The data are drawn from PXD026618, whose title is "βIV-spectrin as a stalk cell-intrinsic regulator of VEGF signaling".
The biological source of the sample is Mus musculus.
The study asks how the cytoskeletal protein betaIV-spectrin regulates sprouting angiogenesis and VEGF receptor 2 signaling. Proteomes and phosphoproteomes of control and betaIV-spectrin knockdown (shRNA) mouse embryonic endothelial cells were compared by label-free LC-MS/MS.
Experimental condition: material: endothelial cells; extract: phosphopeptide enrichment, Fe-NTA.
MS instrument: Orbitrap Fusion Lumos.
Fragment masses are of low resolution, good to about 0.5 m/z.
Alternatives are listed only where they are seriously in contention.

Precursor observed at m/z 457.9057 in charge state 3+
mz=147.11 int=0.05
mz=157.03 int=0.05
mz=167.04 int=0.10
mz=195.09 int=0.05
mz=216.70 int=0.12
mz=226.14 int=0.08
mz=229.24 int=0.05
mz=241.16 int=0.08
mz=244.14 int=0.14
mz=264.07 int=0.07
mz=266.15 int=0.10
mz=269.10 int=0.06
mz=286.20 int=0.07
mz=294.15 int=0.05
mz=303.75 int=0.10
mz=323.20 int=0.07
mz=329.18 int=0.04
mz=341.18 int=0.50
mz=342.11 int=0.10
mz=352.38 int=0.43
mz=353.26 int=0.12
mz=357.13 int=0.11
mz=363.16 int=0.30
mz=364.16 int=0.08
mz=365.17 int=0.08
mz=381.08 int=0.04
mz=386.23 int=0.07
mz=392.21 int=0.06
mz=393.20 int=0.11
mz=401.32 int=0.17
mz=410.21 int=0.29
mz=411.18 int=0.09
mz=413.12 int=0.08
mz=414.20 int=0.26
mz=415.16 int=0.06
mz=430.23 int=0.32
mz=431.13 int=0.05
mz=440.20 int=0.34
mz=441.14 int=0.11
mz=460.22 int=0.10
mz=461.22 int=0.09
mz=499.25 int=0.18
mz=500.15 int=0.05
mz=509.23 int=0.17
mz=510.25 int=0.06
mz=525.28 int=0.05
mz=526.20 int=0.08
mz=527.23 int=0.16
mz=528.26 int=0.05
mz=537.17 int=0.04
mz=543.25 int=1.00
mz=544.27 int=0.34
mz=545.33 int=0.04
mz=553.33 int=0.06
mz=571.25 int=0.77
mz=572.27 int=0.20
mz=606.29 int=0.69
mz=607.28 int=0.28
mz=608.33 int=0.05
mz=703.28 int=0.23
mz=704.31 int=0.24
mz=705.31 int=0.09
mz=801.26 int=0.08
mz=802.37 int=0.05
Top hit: REATLPPVS[Phospho]PPK (prob. 0.99)
PTMs: phosphorylation on S9 | Molecular formula: C58H99N16O20P | Precursor mass error: -0.5 ppm | Measured neutral mass: 1370.695 Da | Residues whose order the peaks leave open: R1-A3, T4-L5, V8-S9
Fragment annotation: 571.25 b5, 606.29 y6-H3PO4, 341.18 y3, 352.38 y7-H3PO4 2+ or y6 2+, 440.20 b4-H2O, 430.23 a4, 410.21 y4-H3PO4, 607.28 y5, 704.31 y6, 572.27 b5 13C, 499.25 y9-H2O 2+, 509.23 y5-H3PO4, 401.32 y7 2+, 244.14 y2, 357.13 b3, 303.75 y6-H3PO4 2+, 411.18 y4-H3PO4 13C, 705.31 y6 13C, 226.14 y2-H2O, 801.26 y7, 323.20 y3-H2O, 510.25 y5-H3PO4 13C, 553.33 b5-H2O, 269.10 b2-NH3, 392.21 y7-H2O 2+, 802.37 y7 13C, 147.11 y1, 329.18 a3